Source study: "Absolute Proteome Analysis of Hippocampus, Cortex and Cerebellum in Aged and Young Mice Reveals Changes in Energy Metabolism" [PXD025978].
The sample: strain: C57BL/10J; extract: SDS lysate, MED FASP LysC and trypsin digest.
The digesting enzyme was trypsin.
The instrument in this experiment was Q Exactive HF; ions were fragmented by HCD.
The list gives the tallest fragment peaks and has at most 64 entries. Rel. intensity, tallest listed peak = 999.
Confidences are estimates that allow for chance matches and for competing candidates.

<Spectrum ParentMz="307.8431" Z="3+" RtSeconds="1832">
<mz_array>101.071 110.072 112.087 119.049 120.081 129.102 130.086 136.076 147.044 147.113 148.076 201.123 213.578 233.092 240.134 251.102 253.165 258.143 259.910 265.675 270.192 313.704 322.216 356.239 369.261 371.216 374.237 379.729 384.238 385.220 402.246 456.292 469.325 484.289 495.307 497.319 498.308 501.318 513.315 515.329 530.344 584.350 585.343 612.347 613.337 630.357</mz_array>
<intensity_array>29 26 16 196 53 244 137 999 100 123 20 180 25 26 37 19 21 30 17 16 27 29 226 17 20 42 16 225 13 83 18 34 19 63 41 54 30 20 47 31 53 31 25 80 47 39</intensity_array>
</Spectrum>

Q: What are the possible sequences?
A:
1) YDIRVQK, almost certain

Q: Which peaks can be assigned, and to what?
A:
101.071	Imm-Q
112.087	Imm-R-NH3
129.102	y1-H2O
130.086	y1-NH3
136.076	Imm-Y
147.113	y1
251.102	a2
258.143	y2-NH3
265.675	y4++
270.192	internal IR
313.704	y5-NH3++
322.216	y5++
369.261	internal IRV
371.216	y6-NH3++
374.237	y3
379.729	y6++
384.238	internal RVQ
385.220	internal DIR
484.289	internal DIRV
497.319	internal IRVQ
513.315	y4-NH3
530.344	y4

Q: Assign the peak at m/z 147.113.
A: The peak at m/z 147.113 belongs to y1, i.e. the last residue (K), charge 1+.